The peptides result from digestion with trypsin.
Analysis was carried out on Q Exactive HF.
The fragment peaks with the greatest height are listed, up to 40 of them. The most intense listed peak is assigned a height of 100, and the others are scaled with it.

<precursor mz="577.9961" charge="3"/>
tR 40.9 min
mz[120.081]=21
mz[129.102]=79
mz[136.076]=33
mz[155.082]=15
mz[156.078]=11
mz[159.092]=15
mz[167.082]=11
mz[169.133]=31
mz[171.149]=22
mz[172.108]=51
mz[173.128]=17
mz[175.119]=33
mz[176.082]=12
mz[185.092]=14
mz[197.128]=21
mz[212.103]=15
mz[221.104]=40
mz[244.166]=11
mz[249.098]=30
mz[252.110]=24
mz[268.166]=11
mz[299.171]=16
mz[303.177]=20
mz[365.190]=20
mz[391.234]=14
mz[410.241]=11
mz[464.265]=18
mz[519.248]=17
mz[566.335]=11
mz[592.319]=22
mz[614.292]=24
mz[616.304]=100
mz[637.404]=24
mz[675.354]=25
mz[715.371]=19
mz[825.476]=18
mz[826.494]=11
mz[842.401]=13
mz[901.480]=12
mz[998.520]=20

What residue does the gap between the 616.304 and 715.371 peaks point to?
The gap amounts to 99.067; the matching residue is valine (V) at residue mass 99.068.

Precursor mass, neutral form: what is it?
From (m/z − 1.00728) × 3 we get 1730.966 Da.

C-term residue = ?
R, that is, arginine.

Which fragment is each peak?
175.12  y1
303.18  y2
519.25  y4
616.30  y5
715.37  y6
901.48  y8
998.52  y9
637.40  b7
268.17  internal APV

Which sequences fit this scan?
VKAAPVAPPSVVPSEQR
Confidence: 0.99
Probably mixed in: RVQDDIDTNPNAAFR (3+), giving y4 464.27, b5 614.29, y6 675.35, b7 842.40